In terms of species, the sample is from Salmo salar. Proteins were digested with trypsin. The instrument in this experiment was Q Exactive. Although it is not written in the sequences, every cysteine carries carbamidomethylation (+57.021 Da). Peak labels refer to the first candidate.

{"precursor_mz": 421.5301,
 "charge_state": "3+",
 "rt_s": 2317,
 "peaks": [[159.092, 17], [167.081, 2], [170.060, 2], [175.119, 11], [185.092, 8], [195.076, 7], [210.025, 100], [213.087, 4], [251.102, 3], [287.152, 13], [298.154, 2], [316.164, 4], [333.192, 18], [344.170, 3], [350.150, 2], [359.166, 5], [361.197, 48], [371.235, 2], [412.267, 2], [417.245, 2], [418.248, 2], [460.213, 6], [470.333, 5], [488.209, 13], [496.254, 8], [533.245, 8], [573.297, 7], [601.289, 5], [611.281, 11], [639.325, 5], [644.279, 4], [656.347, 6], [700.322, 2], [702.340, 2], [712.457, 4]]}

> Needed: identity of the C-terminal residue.
That is arginine (R).

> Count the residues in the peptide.
A total of 10 residues.

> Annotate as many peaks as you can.
159.092 is immonium W; 175.119 is y1; 344.170 is y2-NH3; 359.166 is b3; 361.197 is y2; 460.213 is a4; 488.209 is b4; 533.245 is y4; 573.297 is a5; 601.289 is b5; 644.279 is y5-H2O

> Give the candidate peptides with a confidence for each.
SDRELEGDWR
Certainty: near certain, 99%

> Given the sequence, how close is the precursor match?
-0.2 ppm, based on a calculated m/z of 421.5302.

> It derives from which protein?
C type lectin receptor B isoform X1 (LOC100136447, A0ABM3ERE1), residues 181 to 190; it is shared, with other genes numbering 1.